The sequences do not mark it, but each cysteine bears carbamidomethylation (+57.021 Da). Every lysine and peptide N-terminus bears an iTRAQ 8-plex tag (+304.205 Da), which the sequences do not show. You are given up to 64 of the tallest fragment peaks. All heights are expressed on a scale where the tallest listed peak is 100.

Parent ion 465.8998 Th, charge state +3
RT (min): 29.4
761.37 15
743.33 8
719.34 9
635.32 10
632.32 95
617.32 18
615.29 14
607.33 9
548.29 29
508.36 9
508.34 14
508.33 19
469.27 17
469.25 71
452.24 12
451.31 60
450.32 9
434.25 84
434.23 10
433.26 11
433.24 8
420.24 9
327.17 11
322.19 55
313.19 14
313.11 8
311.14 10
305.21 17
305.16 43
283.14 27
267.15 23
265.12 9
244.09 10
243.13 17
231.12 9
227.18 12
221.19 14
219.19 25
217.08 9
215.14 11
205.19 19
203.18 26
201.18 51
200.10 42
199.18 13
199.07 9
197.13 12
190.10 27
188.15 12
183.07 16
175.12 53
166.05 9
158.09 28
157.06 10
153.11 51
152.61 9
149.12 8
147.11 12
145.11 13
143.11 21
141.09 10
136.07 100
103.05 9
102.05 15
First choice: ENSEYFFR
P(correct): 0.99
Modifications: only the fixed ones
Molecular formula: C57[13C]7H90N15[15N]O19
Theoretical neutral mass: 1394.6773 Da
Precursor error: +0.2 ppm
Share of listed intensity explained: 49%
Backbone bonds with an ion: 7 of 7
Measured neutral mass: 1394.678 Da
Residues whose order the peaks leave open: none
Explained peaks: 102.05 imm E, 136.07 imm Y, 158.09 y1-NH3, 175.12 y1, 199.07 int(SE-H2O), 217.08 int(SE), 283.14 int(YF-CO), 305.16 y2-NH3, 305.21 tag ion, 311.14 int(YF), 322.19 y2, 434.25 b1, 469.25 y3, 548.29 b2, 607.33 a3, 615.29 y4-NH3, 617.32 b3-H2O, 632.32 y4, 761.37 y5

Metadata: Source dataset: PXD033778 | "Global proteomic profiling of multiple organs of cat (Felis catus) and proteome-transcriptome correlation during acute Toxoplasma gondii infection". The analysed material came from Felis catus. The sample: time: 7 days post-infection. Proteins were cut into peptides with trypsin. These spectra were measured on TripleTOF 5600.